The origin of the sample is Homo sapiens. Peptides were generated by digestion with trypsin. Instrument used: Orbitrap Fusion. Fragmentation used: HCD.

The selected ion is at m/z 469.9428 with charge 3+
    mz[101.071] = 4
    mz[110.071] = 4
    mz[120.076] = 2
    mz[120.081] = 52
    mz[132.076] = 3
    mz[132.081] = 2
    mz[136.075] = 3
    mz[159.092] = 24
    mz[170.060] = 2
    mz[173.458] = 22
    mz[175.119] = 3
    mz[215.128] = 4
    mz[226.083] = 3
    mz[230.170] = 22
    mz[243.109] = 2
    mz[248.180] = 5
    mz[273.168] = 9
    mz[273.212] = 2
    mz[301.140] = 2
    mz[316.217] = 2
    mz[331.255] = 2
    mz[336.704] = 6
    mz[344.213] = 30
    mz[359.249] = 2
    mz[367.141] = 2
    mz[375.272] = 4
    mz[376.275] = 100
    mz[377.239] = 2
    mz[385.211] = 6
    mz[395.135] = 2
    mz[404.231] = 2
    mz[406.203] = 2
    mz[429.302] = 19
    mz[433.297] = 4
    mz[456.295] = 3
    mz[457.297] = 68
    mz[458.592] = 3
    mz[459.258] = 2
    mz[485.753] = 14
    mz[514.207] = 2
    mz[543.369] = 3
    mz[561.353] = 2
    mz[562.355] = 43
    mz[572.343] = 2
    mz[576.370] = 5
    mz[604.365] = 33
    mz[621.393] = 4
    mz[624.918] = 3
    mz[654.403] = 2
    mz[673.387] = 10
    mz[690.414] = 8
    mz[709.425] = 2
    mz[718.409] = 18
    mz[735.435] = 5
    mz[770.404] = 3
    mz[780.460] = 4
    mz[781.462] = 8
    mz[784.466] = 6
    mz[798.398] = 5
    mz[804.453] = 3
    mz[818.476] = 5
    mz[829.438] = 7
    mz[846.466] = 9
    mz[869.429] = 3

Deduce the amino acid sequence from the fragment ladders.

Neutral precursor mass: 1406.807 Da, from m/z 469.9428 at charge 3+.

Take water plus a proton (19.018) as the start and read the y series from the C-terminus:
y1 376.275: +357.257 = K(+229.16)
y2 562.355: +186.080 = W
y3 690.414: +128.059 = Q
y4 804.453: +114.039 = N
The last y ion falls 603.36 short of MH+, which corresponds to a gap, left open

b ladder from the N-terminus, baseline proton = 1.007:
b1 344.213: +343.206 = N with the terminal +229.16
b2 457.297: +113.084 = L/I
b3 604.365: +147.068 = F
b4 718.409: +114.044 = N
b5 846.466: +128.057 = Q
Gap between the last b ion and the whole peptide (MH+, less water): 543.34 = a gap that may be K(+229.16) + W (this step gives no order)

So the match is (+229.16)-NLFNQWK(+229.16), and its mass works out to 1406.808 Da. Caveat: nothing in these steps tells L from I.

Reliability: 99%
Peak identities: 101.07 -> imm Q, 120.08 -> imm F, 159.09 -> imm W, 230.17 -> tag ion, 243.11 -> internal NQ, 273.17 -> y2-NH3++, 316.22 -> a1, 344.21 -> b1, 359.25 -> y1-NH3, 376.28 -> y1, 429.30 -> a2, 457.30 -> b2, 562.36 -> y2, 576.37 -> a3, 604.37 -> b3, 673.39 -> y3-NH3, 690.41 -> y3, 718.41 -> b4, 804.45 -> y4, 818.48 -> a5, 829.44 -> b5-NH3, 846.47 -> b5